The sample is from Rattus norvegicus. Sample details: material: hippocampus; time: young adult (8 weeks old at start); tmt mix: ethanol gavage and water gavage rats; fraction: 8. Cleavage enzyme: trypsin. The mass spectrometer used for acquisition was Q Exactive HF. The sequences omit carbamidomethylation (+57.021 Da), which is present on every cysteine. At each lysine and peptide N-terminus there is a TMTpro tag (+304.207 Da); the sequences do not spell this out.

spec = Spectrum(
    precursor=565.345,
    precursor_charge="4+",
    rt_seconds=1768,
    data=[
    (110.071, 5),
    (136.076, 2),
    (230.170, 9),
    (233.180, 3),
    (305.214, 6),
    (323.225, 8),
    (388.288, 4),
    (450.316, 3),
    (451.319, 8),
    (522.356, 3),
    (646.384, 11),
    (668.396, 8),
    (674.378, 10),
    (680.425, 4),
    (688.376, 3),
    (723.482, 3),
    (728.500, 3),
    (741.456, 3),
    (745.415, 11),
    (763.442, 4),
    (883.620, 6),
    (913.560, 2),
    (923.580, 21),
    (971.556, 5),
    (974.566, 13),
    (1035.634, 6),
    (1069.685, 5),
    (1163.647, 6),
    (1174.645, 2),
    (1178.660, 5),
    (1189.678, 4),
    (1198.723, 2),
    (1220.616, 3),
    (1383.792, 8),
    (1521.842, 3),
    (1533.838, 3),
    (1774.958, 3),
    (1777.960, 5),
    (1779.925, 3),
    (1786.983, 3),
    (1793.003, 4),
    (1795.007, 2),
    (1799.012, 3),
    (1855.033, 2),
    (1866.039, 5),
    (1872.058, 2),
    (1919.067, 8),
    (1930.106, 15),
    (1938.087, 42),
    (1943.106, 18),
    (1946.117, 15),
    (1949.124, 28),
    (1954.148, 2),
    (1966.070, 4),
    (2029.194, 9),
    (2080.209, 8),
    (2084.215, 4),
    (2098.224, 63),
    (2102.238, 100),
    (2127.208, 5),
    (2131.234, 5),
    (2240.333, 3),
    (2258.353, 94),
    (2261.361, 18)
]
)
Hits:
1. KADHEADKK - fairly confident, 90%
PTMs: only the fixed ones | Elemental formula: C75[13C]28H172N18[15N]8O28 | Explained intensity: 24% | Backbone bonds with an ion: 6 of 8 | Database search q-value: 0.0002
Identified fragments: y1 = 451.32; y2 = 883.62; y4 = 1069.69; y5 = 1198.72; y6++ = 668.40; y8 = 1521.84; b3 = 923.58; b5 = 1189.68; b7++ = 688.38; p = 2258.35; imm(H) = 110.07; cleaved tag = 305.21